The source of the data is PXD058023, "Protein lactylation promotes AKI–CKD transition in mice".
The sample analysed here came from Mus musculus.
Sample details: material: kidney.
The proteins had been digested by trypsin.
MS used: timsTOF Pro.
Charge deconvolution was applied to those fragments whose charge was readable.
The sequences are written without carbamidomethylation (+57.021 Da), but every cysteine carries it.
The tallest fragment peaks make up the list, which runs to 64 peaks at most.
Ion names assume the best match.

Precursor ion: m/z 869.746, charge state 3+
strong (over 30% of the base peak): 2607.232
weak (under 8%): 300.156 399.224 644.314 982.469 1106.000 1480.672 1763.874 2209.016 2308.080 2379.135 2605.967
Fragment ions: 1480.672 is y11, 1763.874 is y14 +GII, 982.469 is y16^2 +AE, 2209.016 is y18 +NM, 2308.080 is y19 +V, 2379.135 is y20 +A, 300.156 is b3 +VEA, 399.224 is b4 +V, 644.314 is b6 +NM, 2607.232 is parent
Rank 1: VEAVNMAEGIIHDTETK[+86.0368]MEEFK - 35%
Precursor neutral mass: 2606.216 Da